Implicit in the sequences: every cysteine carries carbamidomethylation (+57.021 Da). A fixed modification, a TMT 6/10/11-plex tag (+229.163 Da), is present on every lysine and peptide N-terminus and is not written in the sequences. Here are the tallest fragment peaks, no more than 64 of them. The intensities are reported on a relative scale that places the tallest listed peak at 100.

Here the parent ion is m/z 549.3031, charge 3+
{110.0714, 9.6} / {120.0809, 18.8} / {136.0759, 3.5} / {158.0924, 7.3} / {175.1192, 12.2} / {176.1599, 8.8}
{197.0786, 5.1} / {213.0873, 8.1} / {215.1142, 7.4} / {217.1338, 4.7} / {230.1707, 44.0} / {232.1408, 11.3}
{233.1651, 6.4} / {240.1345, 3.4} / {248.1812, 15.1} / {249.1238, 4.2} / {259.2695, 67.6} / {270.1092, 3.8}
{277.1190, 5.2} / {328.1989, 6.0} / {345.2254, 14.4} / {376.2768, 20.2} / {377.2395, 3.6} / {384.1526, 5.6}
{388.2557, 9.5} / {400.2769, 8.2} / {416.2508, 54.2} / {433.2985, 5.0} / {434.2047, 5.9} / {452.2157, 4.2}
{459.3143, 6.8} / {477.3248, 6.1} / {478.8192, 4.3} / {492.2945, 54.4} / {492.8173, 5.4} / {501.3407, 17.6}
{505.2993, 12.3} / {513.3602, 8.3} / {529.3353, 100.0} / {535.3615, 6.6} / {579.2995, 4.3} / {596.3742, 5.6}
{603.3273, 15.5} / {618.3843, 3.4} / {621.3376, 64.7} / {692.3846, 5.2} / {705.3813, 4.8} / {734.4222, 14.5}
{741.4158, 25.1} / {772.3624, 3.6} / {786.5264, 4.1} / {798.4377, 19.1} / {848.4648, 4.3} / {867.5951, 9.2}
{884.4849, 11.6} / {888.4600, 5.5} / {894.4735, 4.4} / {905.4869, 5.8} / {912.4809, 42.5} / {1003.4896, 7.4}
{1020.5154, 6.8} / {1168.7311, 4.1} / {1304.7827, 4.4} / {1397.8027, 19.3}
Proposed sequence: WLPDGNIEFLGR
Confidence: strong, 95%
Modifications: only the fixed ones; Protein: Surfactin synthase subunit 2 (srfAB, Q04747); Protein's organism: Bacillus subtilis; Precursor neutral mass: 1644.887 Da
Annotated peaks: 175.1192 (y1+); 232.1408 (y2+); 345.2254 (y3+); 492.2945 (y4+); 621.3376 (y5+); 734.4222 (y6+); 848.4648 (y7+); 905.4869 (y8+); 1020.5154 (y9+); 416.2508 (b1+); 529.3353 (b2+); 741.4158 (b4+); 798.4377 (b5+); 912.4809 (b6+); 158.0924 (y1-NH3+); 215.1142 (y2-NH3+); 328.1989 (y3-NH3+); 603.3273 (y5-H2O+); 888.4600 (y8-NH3+); 1003.4896 (y9-NH3+); 894.4735 (b6-H2O+); 388.2557 (a1+); 501.3407 (a2+); 884.4849 (a6+); 213.0873 (int. PD); 249.1238 (int. EF-CO); 270.1092 (int. PDG); 277.1190 (int. EF); 384.1526 (int. PDGN); 120.0809 (imm. F); 230.1707 (intact tag)

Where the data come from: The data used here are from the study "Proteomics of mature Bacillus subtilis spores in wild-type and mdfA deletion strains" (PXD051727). Sample source (organism): Bacillus subtilis PY79. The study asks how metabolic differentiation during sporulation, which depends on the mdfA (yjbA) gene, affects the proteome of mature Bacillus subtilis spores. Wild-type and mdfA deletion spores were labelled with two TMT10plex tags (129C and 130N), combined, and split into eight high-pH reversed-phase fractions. Recorded for this sample: strain: PY79; material: mature spores; extract: high pH reversed-phase peptide fraction; fraction: 6. The protein sample was treated with trypsin for digestion. MS used: Orbitrap Fusion.